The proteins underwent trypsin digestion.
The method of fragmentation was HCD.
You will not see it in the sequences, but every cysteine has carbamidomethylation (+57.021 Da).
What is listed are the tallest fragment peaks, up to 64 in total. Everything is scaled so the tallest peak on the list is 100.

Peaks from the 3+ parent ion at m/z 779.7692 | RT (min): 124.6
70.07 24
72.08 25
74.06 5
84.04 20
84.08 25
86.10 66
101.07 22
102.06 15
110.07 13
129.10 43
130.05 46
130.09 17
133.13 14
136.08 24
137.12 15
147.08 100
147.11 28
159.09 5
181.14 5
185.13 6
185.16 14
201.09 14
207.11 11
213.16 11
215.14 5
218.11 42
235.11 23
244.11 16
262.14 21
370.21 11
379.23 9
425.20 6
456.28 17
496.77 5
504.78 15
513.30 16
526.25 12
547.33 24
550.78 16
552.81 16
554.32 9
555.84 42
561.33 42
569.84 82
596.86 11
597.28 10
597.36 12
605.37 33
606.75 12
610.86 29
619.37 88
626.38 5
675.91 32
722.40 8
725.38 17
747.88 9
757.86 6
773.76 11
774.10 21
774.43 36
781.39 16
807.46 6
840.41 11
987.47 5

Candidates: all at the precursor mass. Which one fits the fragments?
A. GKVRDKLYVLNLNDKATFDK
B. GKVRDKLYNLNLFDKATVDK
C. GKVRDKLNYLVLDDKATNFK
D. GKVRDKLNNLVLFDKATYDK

Chosen: D (GKVRDKLNNLVLFDKATYDK).

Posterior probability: 99%
Peak labels: immonium V 72.08; y1++ 74.06; immonium K-NH3 84.08; immonium L/I 86.10; y1-H2O+ 129.10; y1-NH3+ 130.09; immonium Y 136.08; y1+ 147.11; internal LV-CO 185.16; internal LV 213.16; y2+ 262.14; y3+ 425.20; b8++ 456.28; b9-NH3++ 504.78; b9++ 513.30; y4+ 526.25; y9++ 550.78; b10-NH3++ 561.33; b10++ 569.84; y5+ 597.28; b11-NH3++ 610.86; b11++ 619.37; b12++ 675.91; y6+ 725.38; prec-H2O+++ 773.76; prec-NH3+++ 774.10; y7+ 840.41; y8+ 987.47